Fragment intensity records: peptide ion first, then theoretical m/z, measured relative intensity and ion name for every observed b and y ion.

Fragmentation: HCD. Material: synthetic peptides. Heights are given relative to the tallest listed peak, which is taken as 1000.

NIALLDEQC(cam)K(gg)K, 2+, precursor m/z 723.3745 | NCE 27
147.113 / 130 y_1+
228.134 / 660 b_2+
299.171 / 820 b_3+
412.255 / 540 b_4+
517.750 / 40 y_7++
525.340 / 140 b_5+
549.281 / 140 y_3+
574.292 / 80 y_8++
609.811 / 630 y_9++
640.366 / 70 b_6+
666.353 / 290 y_10++
677.340 / 110 y_4+
769.409 / 30 b_7+
806.383 / 240 y_5+
897.468 / 30 b_8+
921.409 / 940 y_6+
1034.494 / 1000 y_7+
1147.578 / 590 y_8+
1218.615 / 860 y_9+
1299.636 / 70 b_10+

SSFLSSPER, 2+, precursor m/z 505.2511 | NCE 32
175.071 / 80 b_2+
175.119 / 80 y_1+
322.140 / 120 b_3+
401.214 / 100 y_3+
435.224 / 20 b_4+
488.246 / 230 y_4+
575.278 / 1000 y_5+
688.362 / 580 y_6+
835.431 / 160 y_7+
922.463 / 10 y_8+

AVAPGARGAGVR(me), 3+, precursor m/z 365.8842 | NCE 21
171.113 / 160 b_2+
242.150 / 30 b_3+
379.225 / 50 y_8++
427.751 / 560 y_9++
454.259 / 20 b_11++
463.270 / 1000 y_10++
512.804 / 50 y_11++

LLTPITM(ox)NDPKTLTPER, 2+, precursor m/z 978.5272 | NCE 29
175.119 / 49 y_1+
227.175 / 98 b_2+
328.223 / 49 b_3+
401.214 / 148 y_3+
425.276 / 16 b_4+
502.262 / 82 y_4+
538.360 / 16 b_5+
615.346 / 33 y_5+
659.327 / 16 y_11++
709.851 / 131 y_12++
716.394 / 33 y_6+
814.919 / 1000 y_14++
865.443 / 312 y_15++
921.985 / 33 y_16++
941.541 / 590 y_8+
1015.513 / 98 b_9+
1056.568 / 16 y_9+
1317.647 / 49 y_11+
1418.694 / 82 y_12+
1531.778 / 16 y_13+
1555.840 / 33 b_14+
1628.831 / 98 y_14+
1729.879 / 16 y_15+

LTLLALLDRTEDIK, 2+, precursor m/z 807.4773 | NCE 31
147.113 / 490 y_1+
215.139 / 260 b_2+
260.197 / 580 y_2+
328.223 / 300 b_3+
375.224 / 160 y_3+
441.307 / 120 b_4+
504.266 / 40 y_4+
512.344 / 290 b_5+
555.848 / 40 b_10++
587.327 / 110 y_10++
605.314 / 80 y_5+
625.428 / 160 b_6+
643.869 / 220 y_11++
677.882 / 60 b_12++
700.411 / 310 y_12++
750.935 / 150 y_13++
761.415 / 280 y_6+
876.442 / 310 y_7+
989.526 / 500 y_8+
1009.640 / 50 b_9+
1102.610 / 610 y_9+
1110.688 / 70 b_10+
1173.647 / 910 y_10+
1239.731 / 150 b_11+
1286.731 / 280 y_11+
1354.758 / 1000 b_12+
1399.816 / 120 y_12+
1467.842 / 270 b_13+

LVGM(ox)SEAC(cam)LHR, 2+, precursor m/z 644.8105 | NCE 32
175.119 / 471 y_1+
213.160 / 482 b_2+
270.181 / 388 b_3+
312.178 / 329 y_2+
417.217 / 47 b_4+
425.262 / 212 y_3+
436.706 / 106 y_7++
510.223 / 165 y_8++
538.734 / 612 y_9++
585.293 / 282 y_4+
588.268 / 235 y_10++
656.330 / 588 y_5+
785.372 / 388 y_6+
872.404 / 1000 y_7+
1019.440 / 47 y_8+
1076.461 / 788 y_9+
1175.530 / 24 y_10+

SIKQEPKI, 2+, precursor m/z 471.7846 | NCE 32
132.102 / 390 y_1+
201.123 / 260 b_2+
260.197 / 360 y_2+
329.218 / 40 b_3+
357.250 / 830 y_3+
371.727 / 300 y_6++
406.237 / 130 b_7++
428.269 / 70 y_7++
457.277 / 130 b_4+
486.292 / 70 y_4+
586.320 / 410 b_5+
614.351 / 270 y_5+
683.372 / 100 b_6+
742.446 / 1000 y_6+
811.467 / 60 b_7+

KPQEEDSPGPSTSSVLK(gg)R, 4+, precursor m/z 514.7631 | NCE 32
175.119 / 190 y_1+
209.132 / 20 y_2++
226.155 / 170 b_2+
265.674 / 90 y_3++
306.653 / 20 b_5++
315.208 / 50 y_4++
354.214 / 80 b_3+
363.540 / 40 y_9+++
364.167 / 30 b_6++
407.682 / 90 b_7++
414.898 / 30 y_11+++
417.257 / 450 y_2+
456.209 / 30 b_8++
483.256 / 110 b_4+
484.720 / 30 b_9++
530.341 / 1000 y_3+
544.807 / 470 y_9++
573.317 / 220 y_10++
612.299 / 190 b_5+
621.844 / 740 y_11++
629.409 / 240 y_4+
665.360 / 50 y_12++
716.441 / 340 y_5+
727.326 / 600 b_6+
803.473 / 340 y_6+
814.358 / 850 b_7+
904.521 / 250 y_7+
968.432 / 180 b_9+
991.553 / 240 y_8+
1088.606 / 40 y_9+
1145.627 / 90 y_10+

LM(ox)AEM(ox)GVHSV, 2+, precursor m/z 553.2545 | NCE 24
205.118 / 30 y_2+
261.127 / 440 b_2+
332.164 / 90 b_3+
342.177 / 130 y_3+
423.195 / 20 y_8++
451.199 / 140 b_8++
461.206 / 60 b_4+
494.715 / 110 b_9++
496.712 / 320 y_9++
498.267 / 80 y_5+
608.242 / 30 b_5+
645.302 / 110 y_6+
764.332 / 60 b_7+
774.345 / 140 y_7+
845.382 / 1000 y_8+
901.391 / 30 b_8+
992.418 / 70 y_9+